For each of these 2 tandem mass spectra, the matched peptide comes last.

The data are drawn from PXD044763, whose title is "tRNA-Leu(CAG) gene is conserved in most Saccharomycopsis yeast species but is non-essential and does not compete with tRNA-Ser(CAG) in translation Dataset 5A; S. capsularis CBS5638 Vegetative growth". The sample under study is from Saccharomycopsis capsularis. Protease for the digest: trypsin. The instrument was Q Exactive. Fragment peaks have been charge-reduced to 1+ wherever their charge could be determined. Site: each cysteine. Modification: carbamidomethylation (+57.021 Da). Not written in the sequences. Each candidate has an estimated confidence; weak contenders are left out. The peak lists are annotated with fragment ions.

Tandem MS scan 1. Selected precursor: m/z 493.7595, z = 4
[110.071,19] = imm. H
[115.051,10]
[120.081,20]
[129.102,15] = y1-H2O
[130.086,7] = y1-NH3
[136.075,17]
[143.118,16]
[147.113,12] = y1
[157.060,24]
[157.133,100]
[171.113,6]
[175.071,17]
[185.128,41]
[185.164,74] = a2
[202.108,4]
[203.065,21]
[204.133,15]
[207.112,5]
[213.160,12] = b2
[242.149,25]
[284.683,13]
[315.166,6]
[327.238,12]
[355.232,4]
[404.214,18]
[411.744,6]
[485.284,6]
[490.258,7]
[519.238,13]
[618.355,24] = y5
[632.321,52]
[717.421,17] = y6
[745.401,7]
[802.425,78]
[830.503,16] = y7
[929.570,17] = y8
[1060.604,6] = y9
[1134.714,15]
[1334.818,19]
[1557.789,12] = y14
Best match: LVSDGTDSHMVLVSLRDK (highly likely, 90%)
Modified residues: none; Observed mass: 1971.009 Da

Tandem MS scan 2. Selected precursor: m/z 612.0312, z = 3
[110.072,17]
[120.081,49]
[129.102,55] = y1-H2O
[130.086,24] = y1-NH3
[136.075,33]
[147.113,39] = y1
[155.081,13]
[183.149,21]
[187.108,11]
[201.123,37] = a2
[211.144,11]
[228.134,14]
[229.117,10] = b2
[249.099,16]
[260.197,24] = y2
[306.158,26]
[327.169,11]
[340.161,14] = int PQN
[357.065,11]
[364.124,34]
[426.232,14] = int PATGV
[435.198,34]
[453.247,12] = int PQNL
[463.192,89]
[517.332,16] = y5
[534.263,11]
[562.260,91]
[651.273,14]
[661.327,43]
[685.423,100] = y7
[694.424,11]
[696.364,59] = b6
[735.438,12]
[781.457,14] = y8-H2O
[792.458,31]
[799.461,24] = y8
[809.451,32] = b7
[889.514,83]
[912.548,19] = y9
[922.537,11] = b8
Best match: DIKPQNLLLNPATGVLK (almost certain, 99%)
Modified residues: none; Observed mass: 1833.072 Da